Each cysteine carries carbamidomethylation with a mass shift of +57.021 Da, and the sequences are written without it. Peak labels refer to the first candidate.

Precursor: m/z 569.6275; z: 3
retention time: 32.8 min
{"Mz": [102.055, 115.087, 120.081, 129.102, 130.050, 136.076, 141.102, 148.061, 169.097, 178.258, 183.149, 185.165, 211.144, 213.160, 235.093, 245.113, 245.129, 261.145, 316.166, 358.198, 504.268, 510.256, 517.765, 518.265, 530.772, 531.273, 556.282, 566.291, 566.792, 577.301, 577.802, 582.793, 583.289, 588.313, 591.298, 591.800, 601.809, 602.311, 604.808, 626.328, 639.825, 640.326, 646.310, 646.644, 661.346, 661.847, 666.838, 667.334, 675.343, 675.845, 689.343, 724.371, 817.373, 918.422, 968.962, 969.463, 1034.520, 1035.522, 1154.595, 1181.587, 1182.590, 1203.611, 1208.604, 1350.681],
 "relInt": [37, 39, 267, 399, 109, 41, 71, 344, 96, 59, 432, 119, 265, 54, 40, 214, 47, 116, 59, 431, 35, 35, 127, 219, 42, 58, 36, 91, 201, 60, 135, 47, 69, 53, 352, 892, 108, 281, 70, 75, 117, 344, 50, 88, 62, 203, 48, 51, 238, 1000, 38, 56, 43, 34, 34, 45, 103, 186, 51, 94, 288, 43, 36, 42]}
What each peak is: 148.061 -> y1, 261.145 -> y2, 358.198 -> y3, 1034.520 -> b9, 517.765 -> b9^2+, 1181.587 -> b10, 591.298 -> b10^2+, 639.825 -> b11^2+, 675.343 -> b12^2+, 130.050 -> y1-H2O, 316.166 -> AFP internal, 102.055 -> Imm-E, 120.081 -> Imm-F
Sequence: FKCRVNSAAFPAPIE
Certainty: 90%
Could also be: none close
Theoretical neutral mass: 1705.8610 Da
Error: -0.2 ppm
Explained intensity: 25%
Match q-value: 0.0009
Neutral mass: 1705.861 Da
Residues the ladder does not order: F1-A9

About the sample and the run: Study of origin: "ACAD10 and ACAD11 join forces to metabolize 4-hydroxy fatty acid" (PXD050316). Species sampled: Homo sapiens. The digest was prepared with Glu-C. MS instrument: Orbitrap Fusion Lumos | fragmentation: HCD.